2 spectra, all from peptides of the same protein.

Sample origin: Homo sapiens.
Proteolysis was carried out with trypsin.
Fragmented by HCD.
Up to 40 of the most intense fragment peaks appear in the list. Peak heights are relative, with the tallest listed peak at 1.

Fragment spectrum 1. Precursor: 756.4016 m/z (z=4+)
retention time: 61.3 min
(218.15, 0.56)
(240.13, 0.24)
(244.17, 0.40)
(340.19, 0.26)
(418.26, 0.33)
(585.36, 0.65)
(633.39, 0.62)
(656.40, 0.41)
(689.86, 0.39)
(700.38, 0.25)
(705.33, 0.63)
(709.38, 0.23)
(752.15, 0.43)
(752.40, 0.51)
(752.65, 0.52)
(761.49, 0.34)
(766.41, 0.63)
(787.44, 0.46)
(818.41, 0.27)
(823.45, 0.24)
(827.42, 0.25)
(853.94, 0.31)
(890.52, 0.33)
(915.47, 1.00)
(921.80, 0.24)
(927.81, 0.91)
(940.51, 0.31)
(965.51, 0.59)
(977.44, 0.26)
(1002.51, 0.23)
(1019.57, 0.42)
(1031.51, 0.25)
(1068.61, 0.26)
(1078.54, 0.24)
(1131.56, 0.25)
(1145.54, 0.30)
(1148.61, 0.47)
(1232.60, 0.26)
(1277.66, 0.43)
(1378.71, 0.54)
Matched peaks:
218.15 y2
418.26 y4
633.39 y6
689.86 y12++
700.38 b12-H2O++
709.38 b12++
752.15 p-NH3++++
752.40 p-NH3++++ M+1
752.65 p-NH3++++ M+2
761.49 y7
766.41 b13++
853.94 y15++
890.52 y8
927.81 y24+++
965.51 y25+++
1002.51 b17++
1019.57 y9
1068.61 b9
1131.56 b19++
1148.61 y10
1277.66 y11
1378.71 y12
Possible sequences: {"KLLEDRIAEFTTNLTEEEEKSKSLAK": 0.99}

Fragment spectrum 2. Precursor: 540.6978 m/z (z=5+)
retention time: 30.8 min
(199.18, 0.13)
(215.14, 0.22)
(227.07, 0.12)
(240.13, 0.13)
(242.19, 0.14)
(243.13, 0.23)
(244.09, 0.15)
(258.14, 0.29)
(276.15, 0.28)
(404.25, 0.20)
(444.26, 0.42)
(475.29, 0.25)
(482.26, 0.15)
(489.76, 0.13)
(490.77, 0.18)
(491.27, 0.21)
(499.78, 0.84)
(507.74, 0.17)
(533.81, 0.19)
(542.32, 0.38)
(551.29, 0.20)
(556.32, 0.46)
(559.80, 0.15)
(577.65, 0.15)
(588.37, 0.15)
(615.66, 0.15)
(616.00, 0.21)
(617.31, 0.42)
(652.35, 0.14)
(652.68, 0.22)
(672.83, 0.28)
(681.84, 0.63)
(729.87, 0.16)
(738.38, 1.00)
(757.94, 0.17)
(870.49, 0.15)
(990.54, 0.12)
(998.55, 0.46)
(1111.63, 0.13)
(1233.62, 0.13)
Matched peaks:
215.14 int LE-CO
242.19 b2
243.13 int LE
244.09 int DQ
258.14 y2-H2O
276.15 y2
404.25 y3
475.29 y4
490.77 b8-H2O++
491.27 b8-NH3++
499.78 b8++
551.29 y9-NH3++
556.32 b9++
559.80 y9++
588.37 y5
617.31 y10++
672.83 y11-H2O++
681.84 y11++
729.87 y12-NH3++
738.38 y12++
870.49 b7
990.54 y8
998.55 b8
1111.63 b9
1233.62 y10
Possible sequences: {"LKKLEEEQIILEDQNC(cam)KLAKEK": 0.99}

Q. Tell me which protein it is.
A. Myosin-9 (MYH9, P35579).